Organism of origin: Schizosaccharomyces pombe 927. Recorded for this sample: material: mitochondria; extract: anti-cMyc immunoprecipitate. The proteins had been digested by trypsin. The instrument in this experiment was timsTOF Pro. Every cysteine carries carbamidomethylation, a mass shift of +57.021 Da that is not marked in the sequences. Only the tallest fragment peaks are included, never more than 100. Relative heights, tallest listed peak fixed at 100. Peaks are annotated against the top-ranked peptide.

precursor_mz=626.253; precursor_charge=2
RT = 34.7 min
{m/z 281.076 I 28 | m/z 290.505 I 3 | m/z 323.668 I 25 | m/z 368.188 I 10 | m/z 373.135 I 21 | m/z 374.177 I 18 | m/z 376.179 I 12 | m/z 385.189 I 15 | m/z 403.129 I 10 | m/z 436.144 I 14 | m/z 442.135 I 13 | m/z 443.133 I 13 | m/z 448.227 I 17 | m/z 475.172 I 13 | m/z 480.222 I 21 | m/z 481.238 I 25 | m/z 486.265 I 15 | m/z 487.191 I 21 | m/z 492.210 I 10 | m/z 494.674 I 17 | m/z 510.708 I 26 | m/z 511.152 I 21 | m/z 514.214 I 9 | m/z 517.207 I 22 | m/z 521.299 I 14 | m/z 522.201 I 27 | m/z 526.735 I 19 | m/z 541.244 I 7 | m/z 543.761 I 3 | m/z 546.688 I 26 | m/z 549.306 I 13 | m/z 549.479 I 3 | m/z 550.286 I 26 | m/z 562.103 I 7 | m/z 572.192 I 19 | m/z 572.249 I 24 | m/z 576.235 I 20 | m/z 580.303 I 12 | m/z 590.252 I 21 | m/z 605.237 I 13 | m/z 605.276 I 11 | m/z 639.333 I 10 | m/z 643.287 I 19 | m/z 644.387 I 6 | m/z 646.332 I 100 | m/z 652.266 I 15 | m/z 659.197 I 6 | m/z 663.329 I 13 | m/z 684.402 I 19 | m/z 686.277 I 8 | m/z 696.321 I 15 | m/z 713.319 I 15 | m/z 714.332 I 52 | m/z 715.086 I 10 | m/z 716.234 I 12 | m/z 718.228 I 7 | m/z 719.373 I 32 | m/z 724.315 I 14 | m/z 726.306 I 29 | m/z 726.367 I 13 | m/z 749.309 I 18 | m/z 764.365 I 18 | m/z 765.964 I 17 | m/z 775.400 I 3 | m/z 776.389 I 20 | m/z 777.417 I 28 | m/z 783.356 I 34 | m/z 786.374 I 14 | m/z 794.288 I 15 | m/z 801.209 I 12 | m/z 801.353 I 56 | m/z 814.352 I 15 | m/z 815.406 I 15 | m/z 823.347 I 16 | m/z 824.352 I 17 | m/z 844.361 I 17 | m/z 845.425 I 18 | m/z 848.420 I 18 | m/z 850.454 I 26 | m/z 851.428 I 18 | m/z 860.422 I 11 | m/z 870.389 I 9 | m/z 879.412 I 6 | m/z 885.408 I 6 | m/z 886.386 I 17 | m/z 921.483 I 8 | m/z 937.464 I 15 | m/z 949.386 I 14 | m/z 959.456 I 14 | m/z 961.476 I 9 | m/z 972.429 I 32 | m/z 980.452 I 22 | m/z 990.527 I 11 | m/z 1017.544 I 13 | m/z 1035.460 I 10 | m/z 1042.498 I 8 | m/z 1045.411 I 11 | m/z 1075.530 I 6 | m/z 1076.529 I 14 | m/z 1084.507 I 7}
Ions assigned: y4 at 480.222, y5 at 643.287, y6 at 714.332, y7 at 801.353, y6-H2O at 696.321, y7-H2O at 783.356
Leading candidate: DTSM[Oxidation]SAYMSSR (strong)
Calculated monoisotopic mass: 1250.4907 Da; Matched intensity: 12%; Bond coverage: 4 of 10; Species: Schizosaccharomyces pombe; Observed mass: 1250.491 Da; Residues the ladder does not order: D1-M4, M8-R11